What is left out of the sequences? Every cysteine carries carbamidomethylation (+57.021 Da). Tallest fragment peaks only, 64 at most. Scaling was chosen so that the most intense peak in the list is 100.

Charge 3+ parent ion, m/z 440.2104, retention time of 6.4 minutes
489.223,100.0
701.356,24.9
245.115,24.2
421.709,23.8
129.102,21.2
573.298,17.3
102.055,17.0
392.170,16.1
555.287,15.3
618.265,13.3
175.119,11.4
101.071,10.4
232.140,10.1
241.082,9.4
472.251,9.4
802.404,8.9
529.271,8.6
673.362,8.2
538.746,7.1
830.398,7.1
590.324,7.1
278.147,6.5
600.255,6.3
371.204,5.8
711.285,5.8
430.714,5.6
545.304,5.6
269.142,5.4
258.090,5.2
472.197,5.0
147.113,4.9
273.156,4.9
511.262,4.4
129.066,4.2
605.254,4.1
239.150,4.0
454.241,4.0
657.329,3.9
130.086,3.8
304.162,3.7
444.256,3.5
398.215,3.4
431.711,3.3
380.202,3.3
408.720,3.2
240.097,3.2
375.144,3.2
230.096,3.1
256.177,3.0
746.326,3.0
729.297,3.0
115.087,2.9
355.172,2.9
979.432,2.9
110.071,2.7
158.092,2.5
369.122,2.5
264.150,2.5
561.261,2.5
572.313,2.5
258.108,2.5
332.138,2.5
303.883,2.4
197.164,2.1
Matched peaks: 101.071 Q immonium | 102.055 E immonium | 158.092 y1-NH3 | 175.119 y1 | 230.096 internal-PC-CO | 232.140 y2 | 239.150 b2-NH3 | 240.097 internal-QE-H2O | 245.115 y4 2+ | 256.177 b2 | 258.090 internal-PC | 258.108 internal-QE | 278.147 b5-H2O 2+ | 371.204 b3 | 375.144 y3-NH3 | 392.170 y3 | 444.256 a4 | 454.241 b4-H2O | 472.197 y4-NH3 | 472.251 b4 | 489.223 y4 | 545.304 a5 | 555.287 b5-H2O | 573.298 b5 | 600.255 y5-H2O | 618.265 y5 | 673.362 a6 | 701.356 b6 | 729.297 y6-NH3 | 746.326 y6 | 802.404 a7 | 830.398 b7
Plausible peptides:
1. VRDTTQEPCGR (very high)
Theoretical neutral mass: 1317.6095 Da; Error: -0.1 ppm; Intensity explained: 68%; Cleavages seen: 9 of 10; Observed mass: 1317.609 Da; Residues the ladder does not order: V1-R2

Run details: The sample derives from Homo sapiens. Recorded for this sample: material: right atrium biopsy; clinical group: mitral valve regurgitation; fraction: 5. Peptides were produced with trypsin as the protease. Setup: Q Exactive, HCD.